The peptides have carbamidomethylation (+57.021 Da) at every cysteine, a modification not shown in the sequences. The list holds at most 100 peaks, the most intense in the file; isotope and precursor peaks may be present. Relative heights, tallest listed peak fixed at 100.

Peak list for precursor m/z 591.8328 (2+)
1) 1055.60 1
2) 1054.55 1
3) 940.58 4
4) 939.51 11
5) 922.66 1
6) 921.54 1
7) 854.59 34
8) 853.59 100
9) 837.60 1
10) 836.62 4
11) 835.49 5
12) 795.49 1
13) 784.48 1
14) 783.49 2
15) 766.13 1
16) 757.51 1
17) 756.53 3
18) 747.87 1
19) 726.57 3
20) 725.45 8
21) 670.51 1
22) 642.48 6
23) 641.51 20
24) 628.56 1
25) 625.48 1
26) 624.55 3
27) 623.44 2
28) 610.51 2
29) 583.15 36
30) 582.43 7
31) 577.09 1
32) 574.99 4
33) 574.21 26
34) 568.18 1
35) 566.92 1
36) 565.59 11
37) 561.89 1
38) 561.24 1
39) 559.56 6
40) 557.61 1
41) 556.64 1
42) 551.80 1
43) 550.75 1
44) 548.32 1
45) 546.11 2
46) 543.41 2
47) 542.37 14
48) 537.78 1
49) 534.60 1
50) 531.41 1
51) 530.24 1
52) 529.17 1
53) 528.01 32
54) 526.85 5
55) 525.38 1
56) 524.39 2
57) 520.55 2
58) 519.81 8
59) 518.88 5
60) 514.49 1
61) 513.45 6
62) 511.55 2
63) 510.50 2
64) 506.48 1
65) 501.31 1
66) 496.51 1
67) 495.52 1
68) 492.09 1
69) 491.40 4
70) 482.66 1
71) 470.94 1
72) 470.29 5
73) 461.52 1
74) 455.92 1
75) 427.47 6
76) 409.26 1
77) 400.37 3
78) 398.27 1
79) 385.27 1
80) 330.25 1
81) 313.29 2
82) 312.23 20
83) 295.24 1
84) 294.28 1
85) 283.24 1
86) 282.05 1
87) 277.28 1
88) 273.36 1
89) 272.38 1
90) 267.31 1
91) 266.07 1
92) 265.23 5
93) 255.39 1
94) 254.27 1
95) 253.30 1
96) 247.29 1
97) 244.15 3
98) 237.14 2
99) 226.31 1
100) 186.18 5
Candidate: GSGKPDQLRPK
Probability: 99%
Elemental formula: C50H87N17O16; Matched intensity: 61%; Bond coverage: 9 of 10; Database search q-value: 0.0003; Taxon: Oryza sativa; Precursor neutral mass: 1181.651 Da
Annotated peaks: {"853.59": "y7", "583.15": "parent-18(2+)", "854.59": "y7+i", "641.51": "y5", "312.23": "b4-18", "542.37": "b6", "939.51": "b9", "519.81": "y9(2+)", "513.45": "y4", "835.49": "y7-18", "518.88": "b10(2+)", "491.40": "y8(2+)", "940.58": "b9+i", "244.15": "y2", "624.55": "y5-17", "756.53": "y6", "400.37": "y3", "623.44": "y5-18", "524.39": "b6-18", "783.49": "b8", "543.41": "b6+i", "514.49": "y4+i", "784.48": "b8+i", "525.38": "b6-18+i", "757.51": "y6+i", "625.48": "y5-17+i"}

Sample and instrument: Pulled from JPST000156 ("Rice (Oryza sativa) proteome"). Sample organism: Oryza sativa. Tryptic digests of cultured rice cell proteins, optionally fractionated by SCX or IEF; nanoLC-MS/MS on an LTQ Orbitrap hybrid ion trap-orbitrap. Protein cleavage by trypsin. Data were collected on LTQ Orbitrap. Fragment masses are of low resolution, good to about 0.5 m/z.